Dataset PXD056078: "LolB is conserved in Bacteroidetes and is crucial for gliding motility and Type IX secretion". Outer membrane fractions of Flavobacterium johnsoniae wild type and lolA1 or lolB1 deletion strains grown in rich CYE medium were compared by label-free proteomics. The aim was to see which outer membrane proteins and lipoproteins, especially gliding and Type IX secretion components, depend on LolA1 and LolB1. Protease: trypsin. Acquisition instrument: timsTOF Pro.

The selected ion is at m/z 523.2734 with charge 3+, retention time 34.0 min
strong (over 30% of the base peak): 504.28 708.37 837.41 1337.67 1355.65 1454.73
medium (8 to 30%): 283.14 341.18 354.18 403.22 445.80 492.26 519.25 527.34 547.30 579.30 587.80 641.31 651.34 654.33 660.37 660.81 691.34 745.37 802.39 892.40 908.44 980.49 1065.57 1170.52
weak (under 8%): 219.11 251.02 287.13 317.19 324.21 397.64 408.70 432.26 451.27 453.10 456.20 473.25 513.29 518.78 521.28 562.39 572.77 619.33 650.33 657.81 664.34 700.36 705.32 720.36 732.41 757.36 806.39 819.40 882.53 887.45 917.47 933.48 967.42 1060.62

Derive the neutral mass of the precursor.
That works out to 1566.798 Da: (m/z − 1.00728) × 3.

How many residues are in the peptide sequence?
Peptide length = 14 residues.

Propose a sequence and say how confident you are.
LVGKDFAEGFTVER (0.99)

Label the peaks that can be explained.
* 504.28 = y4+
* 651.34 = y5+
* 708.37 = y6+
* 837.41 = y7+
* 908.44 = y8+
* 1355.65 = y12+
* 1454.73 = y13+
* 513.29 = b5+
* 660.37 = b6+
* 917.47 = b9+
* 287.13 = y2-NH3+
* 691.34 = y6-NH3+
* 819.40 = y7-H2O+
* 519.25 = y9-H2O++
* 641.31 = y11-NH3++
* 1337.67 = y12-H2O+
* 219.11 = int FA

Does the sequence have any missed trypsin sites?
1 missed: after K4.

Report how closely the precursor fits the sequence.
Calc. m/z 523.2753, error -3.7 ppm.

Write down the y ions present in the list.
y4, y5, y6, y7, y8, y12 and y13.